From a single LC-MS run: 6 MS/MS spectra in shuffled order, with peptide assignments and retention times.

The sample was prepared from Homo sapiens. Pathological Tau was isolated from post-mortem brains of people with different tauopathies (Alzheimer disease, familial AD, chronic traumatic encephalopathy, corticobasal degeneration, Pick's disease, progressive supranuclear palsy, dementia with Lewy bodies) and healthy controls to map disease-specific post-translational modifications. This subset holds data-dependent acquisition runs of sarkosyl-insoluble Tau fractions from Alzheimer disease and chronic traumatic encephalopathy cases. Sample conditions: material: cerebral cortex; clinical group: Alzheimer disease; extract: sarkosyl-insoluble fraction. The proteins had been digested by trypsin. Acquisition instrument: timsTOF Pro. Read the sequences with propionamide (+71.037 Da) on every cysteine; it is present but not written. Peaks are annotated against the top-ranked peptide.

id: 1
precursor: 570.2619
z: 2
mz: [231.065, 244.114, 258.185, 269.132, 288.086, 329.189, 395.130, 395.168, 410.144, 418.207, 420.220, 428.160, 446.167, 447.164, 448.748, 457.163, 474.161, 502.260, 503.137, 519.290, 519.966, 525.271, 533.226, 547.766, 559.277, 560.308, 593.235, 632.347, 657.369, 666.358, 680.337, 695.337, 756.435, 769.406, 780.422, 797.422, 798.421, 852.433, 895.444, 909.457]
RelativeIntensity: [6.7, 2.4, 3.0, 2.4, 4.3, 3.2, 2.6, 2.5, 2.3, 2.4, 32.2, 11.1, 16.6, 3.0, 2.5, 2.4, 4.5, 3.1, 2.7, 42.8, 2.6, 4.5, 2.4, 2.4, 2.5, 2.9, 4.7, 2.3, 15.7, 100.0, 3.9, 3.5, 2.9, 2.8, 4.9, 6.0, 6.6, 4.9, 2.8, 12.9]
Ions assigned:
ion	m/z
y4	420.220
y5	519.290
y6	666.358
y7	852.433
y8	909.457
b2	231.065
b3	288.086
b4	474.161
y5-NH3	502.260
y7-NH3^2	418.207
a4	446.167
Best hit: DDGWFVGTSR
Conf.: 0.99
Eluted at 52.0 min

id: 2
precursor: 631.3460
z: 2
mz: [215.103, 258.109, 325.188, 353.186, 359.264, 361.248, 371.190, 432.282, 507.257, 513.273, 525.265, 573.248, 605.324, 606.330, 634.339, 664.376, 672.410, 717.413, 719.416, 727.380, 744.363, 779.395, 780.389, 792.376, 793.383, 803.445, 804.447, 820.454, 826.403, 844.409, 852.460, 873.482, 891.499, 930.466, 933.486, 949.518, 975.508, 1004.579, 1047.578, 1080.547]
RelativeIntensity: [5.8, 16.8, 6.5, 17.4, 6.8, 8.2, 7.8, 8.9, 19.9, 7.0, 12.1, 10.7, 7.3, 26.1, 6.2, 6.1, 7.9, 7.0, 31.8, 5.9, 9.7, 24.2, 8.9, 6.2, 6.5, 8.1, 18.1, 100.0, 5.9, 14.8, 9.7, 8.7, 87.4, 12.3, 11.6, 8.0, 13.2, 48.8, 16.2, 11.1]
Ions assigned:
ion	m/z
y3	361.248
y4	432.282
y5	606.330
y6	719.416
y7	820.454
y8	891.499
y9	1004.579
b2	258.109
b3	371.190
y7-NH3	803.445
y8-H2O	873.482
b3-H2O	353.186
b5-H2O	525.265
Best hit: EQIATLCATLK
Conf.: 0.99
Eluted at 50.0 min

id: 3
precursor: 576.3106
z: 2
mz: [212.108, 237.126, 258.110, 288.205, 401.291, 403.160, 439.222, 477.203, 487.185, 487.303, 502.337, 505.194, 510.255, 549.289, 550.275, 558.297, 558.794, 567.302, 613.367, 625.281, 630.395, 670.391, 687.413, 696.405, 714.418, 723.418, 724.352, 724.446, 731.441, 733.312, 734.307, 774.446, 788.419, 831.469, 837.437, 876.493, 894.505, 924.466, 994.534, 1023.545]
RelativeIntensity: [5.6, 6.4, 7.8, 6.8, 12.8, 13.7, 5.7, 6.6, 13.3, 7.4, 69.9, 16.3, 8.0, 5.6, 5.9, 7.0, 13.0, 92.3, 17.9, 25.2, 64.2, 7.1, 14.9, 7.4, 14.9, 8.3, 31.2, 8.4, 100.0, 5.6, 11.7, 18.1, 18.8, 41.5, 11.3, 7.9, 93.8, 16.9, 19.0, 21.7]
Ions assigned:
ion	m/z
y2	288.205
y3	401.291
y4	502.337
y5	630.395
y6	731.441
y7	894.505
y8	1023.545
b2	258.110
y5-NH3	613.367
y6-NH3	714.418
y7-H2O	876.493
b3-H2O	403.160
b4-NH3	505.194
b6-H2O	733.312
b6-NH3	734.307
prec-H2O^2	567.302
Best hit: QEYTQTILR
Conf.: 0.99
Eluted at 35.4 min

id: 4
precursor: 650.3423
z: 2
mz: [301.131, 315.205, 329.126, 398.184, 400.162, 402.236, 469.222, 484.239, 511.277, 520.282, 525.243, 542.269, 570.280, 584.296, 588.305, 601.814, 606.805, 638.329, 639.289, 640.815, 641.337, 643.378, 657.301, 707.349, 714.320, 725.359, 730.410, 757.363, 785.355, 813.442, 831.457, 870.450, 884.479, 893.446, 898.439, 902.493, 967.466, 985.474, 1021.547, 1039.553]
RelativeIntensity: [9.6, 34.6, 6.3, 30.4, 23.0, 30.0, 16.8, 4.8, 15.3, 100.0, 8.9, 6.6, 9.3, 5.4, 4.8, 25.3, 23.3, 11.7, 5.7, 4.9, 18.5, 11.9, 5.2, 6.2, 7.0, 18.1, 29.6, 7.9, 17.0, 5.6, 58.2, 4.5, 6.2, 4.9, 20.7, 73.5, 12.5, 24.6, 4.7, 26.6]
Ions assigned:
ion	m/z
y3	315.205
y4	402.236
y7	643.378
y8	730.410
y9	831.457
y10	902.493
y11	1039.553
y11^2	520.282
y12^2	601.814
b3	398.184
b4	469.222
b6	657.301
b7	714.320
b8	785.355
b9	898.439
b10	985.474
y9-H2O	813.442
y10-H2O	884.479
y11-H2O	1021.547
y11-H2O^2	511.277
b6-H2O	639.289
b10-H2O	967.466
b10-H2O^2	484.239
a8	757.363
a9	870.450
prec-H2O^2	641.337
internal-YH	301.131
Best hit: PYHATSGALSPAK
Conf.: 0.99
Eluted at 26.8 min

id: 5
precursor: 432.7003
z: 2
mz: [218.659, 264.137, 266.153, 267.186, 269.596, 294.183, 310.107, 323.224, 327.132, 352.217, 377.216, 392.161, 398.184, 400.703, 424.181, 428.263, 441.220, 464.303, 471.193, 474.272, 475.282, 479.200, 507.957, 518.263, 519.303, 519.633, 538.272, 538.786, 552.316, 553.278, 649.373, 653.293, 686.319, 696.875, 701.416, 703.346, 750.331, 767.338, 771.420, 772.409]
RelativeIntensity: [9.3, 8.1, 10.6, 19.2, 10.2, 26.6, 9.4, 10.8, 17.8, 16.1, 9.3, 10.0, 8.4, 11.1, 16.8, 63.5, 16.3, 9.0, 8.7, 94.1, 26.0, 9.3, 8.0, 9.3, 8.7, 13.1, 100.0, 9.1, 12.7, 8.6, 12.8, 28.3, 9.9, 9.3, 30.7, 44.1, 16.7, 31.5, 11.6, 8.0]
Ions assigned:
ion	m/z
y2	294.183
y3	441.220
y4	538.272
y5	653.293
y6	767.338
b3	327.132
b4	424.181
y4-CH4SO	474.272
y6-CH4SO	703.346
b3-NH3	310.107
prec-CH4SO^2	400.703
Best hit: PNDPM(ox)FK
Conf.: 0.95
Eluted at 29.5 min

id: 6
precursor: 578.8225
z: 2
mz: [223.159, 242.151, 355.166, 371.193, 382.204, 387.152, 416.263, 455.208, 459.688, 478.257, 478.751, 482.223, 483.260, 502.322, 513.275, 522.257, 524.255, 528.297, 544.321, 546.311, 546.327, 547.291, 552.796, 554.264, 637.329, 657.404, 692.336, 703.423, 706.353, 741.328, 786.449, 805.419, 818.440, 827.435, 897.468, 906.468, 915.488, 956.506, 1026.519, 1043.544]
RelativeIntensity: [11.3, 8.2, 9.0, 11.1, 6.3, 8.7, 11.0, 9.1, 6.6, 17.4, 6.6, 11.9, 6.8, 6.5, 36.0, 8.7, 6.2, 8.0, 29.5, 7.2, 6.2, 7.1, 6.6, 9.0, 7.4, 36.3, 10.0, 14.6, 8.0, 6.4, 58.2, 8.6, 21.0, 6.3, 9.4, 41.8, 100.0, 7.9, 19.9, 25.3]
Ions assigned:
ion	m/z
y3	416.263
y4	544.321
y5	657.404
y6	786.449
y7	915.488
y8	1043.544
b2	242.151
b3	371.193
y8-NH3	1026.519
y8-H2O^2	513.275
b4-H2O	482.223
internal-QEE	387.152
Best hit: IQEELQQLR
Conf.: 0.99
Eluted at 36.0 min